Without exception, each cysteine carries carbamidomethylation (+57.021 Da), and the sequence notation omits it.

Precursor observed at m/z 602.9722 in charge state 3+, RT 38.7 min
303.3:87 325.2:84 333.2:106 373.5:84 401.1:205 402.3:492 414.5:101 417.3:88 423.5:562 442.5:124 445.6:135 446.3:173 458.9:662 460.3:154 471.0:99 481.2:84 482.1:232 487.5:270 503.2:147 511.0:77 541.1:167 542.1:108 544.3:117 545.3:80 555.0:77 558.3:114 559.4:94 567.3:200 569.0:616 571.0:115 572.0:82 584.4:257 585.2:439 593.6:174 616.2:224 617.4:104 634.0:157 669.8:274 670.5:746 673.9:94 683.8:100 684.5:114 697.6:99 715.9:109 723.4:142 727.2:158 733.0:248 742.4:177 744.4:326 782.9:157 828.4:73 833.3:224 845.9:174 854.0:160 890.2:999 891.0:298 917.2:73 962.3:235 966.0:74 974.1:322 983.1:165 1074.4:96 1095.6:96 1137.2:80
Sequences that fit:
#1 DAM[Oxidation]ENGVLAGYPLVDVK (prob. 99%)
Monoisotopic mass: 1805.8870 Da; Share of listed intensity explained: 42%; Bond coverage: 6 of 16; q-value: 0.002; Protein match: Elongation factor G (fusA, A0A2T5IP98); Order not shown by the fragments: D1-G6, P12-K17
Assigned peaks:
mz,ion
423.5,b8++
445.6,y8++
458.9,b9++
481.2,y9++
487.5,b10++
555.0,y5-H2O
569.0,b11++
634.0,b6
670.5,y6
715.9,b7-NH3
733.0,b7
833.3,y7
890.2,y8
917.2,b9
974.1,b10
1074.4,y10
1137.2,b11

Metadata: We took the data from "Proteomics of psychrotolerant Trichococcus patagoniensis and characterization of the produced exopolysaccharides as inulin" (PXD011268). The sample material stems from Trichococcus patagoniensis. Conditions of this sample: strain: DSM 18806T; material: cells; treatment: growth at 0 °C; extract: French press lysate, in-gel tryptic digest; fraction: gel slice a. The proteins underwent trypsin digestion. Spectra from LTQ Orbitrap, fragmentation method CID. Fragments were measured at unit resolution, so match them within 0.5 m/z.